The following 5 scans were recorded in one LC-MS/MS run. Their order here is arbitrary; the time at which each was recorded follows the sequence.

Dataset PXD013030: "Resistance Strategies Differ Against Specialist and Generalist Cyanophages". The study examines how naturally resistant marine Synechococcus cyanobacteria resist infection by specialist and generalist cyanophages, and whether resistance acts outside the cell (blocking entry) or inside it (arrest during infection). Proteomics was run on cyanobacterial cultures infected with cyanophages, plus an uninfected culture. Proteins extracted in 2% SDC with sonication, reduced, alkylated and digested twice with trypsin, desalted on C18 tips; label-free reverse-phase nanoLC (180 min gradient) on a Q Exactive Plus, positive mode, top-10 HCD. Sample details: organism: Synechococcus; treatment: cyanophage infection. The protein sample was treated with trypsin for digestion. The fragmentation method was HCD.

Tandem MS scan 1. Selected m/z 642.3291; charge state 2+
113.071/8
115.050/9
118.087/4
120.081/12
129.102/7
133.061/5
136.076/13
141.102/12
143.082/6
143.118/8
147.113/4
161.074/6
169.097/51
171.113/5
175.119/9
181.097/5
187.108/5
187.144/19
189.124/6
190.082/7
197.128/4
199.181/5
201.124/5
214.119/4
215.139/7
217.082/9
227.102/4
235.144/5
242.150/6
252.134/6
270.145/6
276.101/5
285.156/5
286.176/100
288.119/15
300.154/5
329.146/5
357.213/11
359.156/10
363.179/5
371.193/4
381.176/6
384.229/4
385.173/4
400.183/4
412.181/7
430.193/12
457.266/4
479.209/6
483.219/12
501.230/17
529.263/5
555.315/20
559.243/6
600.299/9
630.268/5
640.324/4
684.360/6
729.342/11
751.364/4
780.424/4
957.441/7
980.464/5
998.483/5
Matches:
- TDAAAAVEPTAPAV (firm)
Peak annotations: y1 = 118.09 | internal AP-CO = 141.10 | internal AA = 143.08 | internal AP = 169.10 | y2-H2O = 171.11 | y2 = 189.12 | internal AAA = 214.12 | b2 = 217.08 | internal EP = 227.10 | internal AAV = 242.15 | internal PTA-H2O = 252.13 | internal PTA = 270.15 | internal AAAA = 285.16 | y3 = 286.18 | b3 = 288.12 | internal AVE = 300.15 | internal DAAA = 329.15 | y4 = 357.21 | b4 = 359.16 | internal AAVE = 371.19 | b5-H2O = 412.18 | b5 = 430.19 | b6-H2O = 483.22 | b6 = 501.23 | y6 = 555.32 | b7 = 600.30 | y7 = 684.36 | b8 = 729.34 | b11-H2O = 980.46 | b11 = 998.48
tR = 123.6 min

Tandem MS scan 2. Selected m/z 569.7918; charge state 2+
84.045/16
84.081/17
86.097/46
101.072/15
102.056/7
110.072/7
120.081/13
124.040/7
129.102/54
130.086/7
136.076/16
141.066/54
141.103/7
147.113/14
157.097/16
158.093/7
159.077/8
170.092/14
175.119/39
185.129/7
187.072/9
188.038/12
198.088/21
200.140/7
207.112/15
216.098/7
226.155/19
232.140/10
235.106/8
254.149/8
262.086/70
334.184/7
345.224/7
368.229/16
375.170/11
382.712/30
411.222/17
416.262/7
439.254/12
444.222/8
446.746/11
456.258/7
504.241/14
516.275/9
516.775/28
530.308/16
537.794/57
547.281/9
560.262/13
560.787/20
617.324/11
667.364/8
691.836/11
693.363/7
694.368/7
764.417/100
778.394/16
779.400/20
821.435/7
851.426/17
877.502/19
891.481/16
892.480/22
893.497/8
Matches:
- (+57.02)-GM(+15.99)LPHNALGR (good)
Peak annotations: immonium L/I = 86.10 | immonium H = 110.07 | y1-NH3 = 158.09 | y1 = 175.12 | b2-CH4SO = 198.09 | y2 = 232.14 | b2 = 262.09 | y6(2+) = 334.18 | y3 = 345.22 | b3 = 375.17 | y7(2+) = 382.71 | y4 = 416.26 | y8(2+) = 439.25 | y5 = 530.31 | precursor-CH4SO(2+) = 537.79 | precursor-H2O(2+) = 560.79 | y6 = 667.36 | y7 = 764.42 | y8 = 877.50
tR = 65.9 min

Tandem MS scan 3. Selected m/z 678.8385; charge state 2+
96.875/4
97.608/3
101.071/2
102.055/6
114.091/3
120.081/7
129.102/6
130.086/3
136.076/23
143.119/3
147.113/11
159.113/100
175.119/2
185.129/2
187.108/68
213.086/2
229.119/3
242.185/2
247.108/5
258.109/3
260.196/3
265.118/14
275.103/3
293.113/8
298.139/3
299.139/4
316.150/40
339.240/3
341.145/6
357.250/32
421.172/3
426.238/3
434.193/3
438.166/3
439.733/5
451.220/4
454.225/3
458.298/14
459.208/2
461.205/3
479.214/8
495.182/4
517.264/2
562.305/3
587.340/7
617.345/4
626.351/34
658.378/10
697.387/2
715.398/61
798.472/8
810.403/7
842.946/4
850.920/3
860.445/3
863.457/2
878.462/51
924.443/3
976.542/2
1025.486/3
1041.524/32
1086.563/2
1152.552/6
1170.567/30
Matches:
- SVEYYGAETPLK (firm)
Peak annotations: immonium E = 102.06 | y1-H2O = 129.10 | y1-NH3 = 130.09 | immonium Y = 136.08 | y1 = 147.11 | a2 = 159.11 | b2 = 187.11 | internal VE = 229.12 | y2-H2O = 242.19 | internal GAE = 258.11 | y2 = 260.20 | internal EY-CO = 265.12 | internal EY-H2O = 275.10 | internal EY = 293.11 | b3-H2O = 298.14 | b3 = 316.15 | y3-H2O = 339.24 | y3 = 357.25 | internal YGAE = 421.17 | y8(2+) = 439.73 | a4 = 451.22 | y4 = 458.30 | b4-H2O = 461.21 | b4 = 479.21 | y5 = 587.34 | y6 = 658.38 | y7-H2O = 697.39 | y7 = 715.40 | y8-H2O = 860.45 | y8 = 878.46 | y9 = 1041.52 | y10-H2O = 1152.55 | y10 = 1170.57
tR = 114.3 min

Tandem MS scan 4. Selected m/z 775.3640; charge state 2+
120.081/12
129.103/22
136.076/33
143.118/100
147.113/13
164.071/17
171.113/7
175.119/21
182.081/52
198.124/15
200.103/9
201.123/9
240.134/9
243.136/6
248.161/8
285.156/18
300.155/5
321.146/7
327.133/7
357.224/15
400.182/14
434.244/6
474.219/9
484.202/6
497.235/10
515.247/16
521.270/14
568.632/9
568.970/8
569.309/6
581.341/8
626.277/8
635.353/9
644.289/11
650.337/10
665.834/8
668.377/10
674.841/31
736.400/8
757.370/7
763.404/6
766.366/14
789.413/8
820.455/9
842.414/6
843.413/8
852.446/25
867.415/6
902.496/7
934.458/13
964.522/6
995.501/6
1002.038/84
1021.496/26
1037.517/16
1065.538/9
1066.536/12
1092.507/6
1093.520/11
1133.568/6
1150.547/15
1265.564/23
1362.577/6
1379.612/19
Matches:
- (+57.02)-LNDESGNLESWTK (good)
Peak annotations: y1-H2O = 129.10 | a1 = 143.12 | y1 = 147.11 | b1 = 171.11 | y2 = 248.16 | b2 = 285.16 | b3 = 400.18 | y3 = 434.24 | y4 = 521.27 | y6 = 763.40 | precursor-H2O(2+) = 766.37 | y8 = 934.46 | y9 = 1021.50 | y10 = 1150.55 | y11 = 1265.56 | y12-NH3 = 1362.58 | y12 = 1379.61
tR = 128.2 min

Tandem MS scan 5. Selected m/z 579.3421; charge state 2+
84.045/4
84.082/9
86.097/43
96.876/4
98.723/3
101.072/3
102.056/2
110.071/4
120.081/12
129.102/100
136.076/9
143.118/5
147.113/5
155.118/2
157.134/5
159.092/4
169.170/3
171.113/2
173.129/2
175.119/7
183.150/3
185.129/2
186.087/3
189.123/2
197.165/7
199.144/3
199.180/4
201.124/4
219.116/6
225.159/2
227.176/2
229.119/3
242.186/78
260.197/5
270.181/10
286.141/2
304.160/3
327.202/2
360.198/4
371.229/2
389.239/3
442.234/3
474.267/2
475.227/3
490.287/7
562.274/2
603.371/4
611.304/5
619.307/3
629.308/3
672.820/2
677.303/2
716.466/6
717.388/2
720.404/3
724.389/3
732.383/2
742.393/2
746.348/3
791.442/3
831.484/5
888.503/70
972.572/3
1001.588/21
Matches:
- (+57.02)-VLGDLLTELK (good)
Peak annotations: immonium E-H2O = 84.05 | immonium K-NH3 = 84.08 | immonium L/I = 86.10 | immonium E = 102.06 | a1 = 129.10 | internal LG-CO = 143.12 | y1 = 147.11 | internal LG = 171.11 | internal LL-CO = 199.18 | internal DL-CO = 201.12 | internal LL = 227.18 | internal DL = 229.12 | a2 = 242.19 | y2 = 260.20 | b2 = 270.18 | internal LGD = 286.14 | b3 = 327.20 | y3-H2O = 371.23 | y3 = 389.24 | b4 = 442.23 | y4 = 490.29 | y5 = 603.37 | y7 = 831.48 | y8 = 888.50 | y9 = 1001.59
tR = 189.4 min